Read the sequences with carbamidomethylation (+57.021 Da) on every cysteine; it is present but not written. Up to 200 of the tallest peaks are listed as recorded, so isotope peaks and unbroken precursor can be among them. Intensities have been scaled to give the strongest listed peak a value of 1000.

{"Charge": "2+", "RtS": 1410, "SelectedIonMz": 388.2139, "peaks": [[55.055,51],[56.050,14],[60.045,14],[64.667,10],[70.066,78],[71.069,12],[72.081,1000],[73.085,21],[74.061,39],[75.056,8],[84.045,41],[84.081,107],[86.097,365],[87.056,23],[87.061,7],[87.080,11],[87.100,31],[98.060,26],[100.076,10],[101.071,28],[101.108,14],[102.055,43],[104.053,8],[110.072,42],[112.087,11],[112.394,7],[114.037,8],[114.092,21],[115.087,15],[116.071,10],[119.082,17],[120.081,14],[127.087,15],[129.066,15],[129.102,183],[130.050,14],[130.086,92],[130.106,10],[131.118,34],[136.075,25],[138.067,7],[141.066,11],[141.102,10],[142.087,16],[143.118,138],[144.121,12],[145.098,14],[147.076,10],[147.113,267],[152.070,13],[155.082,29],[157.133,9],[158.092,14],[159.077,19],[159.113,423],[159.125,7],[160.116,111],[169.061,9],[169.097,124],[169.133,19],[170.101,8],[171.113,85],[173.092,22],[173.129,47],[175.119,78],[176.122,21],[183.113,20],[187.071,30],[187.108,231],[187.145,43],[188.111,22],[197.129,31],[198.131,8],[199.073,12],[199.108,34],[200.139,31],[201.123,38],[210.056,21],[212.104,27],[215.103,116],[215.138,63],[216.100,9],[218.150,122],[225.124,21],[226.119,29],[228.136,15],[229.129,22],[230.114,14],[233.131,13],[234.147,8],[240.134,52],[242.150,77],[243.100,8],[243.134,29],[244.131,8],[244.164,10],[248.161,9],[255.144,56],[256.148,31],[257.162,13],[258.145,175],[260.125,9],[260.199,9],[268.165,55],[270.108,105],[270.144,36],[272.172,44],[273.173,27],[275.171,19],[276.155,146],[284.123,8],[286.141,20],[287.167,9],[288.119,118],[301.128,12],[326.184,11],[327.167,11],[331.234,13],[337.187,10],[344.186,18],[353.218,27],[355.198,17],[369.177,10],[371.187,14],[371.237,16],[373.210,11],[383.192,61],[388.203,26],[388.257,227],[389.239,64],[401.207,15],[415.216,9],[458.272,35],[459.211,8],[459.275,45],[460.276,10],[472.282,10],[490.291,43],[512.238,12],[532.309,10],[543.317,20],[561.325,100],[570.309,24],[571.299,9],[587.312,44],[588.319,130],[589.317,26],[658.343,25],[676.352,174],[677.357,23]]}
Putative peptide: VDATIEK
How sure: 95%
Formula: C33H58N8O13; Error: +1.2 ppm; Intensity explained: 52%; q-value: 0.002; From protein: Probable protein disulfide-isomerase A4 (C14B9.2, P34329); Protein positions: 205-211
Peak assignments:
imm(V) 72.081
imm(V) 13C 73.085
imm(T) 74.061
imm(E-H2O) 84.045
imm(K-NH3) 84.081
imm(L/I) 86.097
imm(K) 101.108
imm(E) 102.055
y1-H2O 129.102
y1-NH3 130.086
y1-H2O 13C 130.106
int. AT-CO 145.098
y1 147.113
int. AT-H2O 155.082
int. DA-CO 159.077
int. AT 173.092
int. DA 187.071
a2 187.108
int. TI-CO 187.145
a2 13C 188.111
int. TI-H2O 197.129
int. TI-H2O 13C 198.131
b2 215.103
int. TI 215.138
int. IE-H2O 225.124
int. IE 243.134
a3 258.145
int. DAT-H2O 270.108
y2 276.155
b3 286.141
int. DAT 288.119
b4-H2O 369.177
int. DATI 401.207
int. ATIE 415.216
y4-H2O 472.282
y4 490.291
y5-H2O 543.317
y5 561.325
y6-H2O 658.343
y6 676.352
y6 13C 677.357

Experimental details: Species in the dataset: Caenorhabditis elegans and Homo sapiens. The digest was prepared with trypsin. Tandem mass spectra were obtained on Q Exactive HF by means of HCD fragmentation.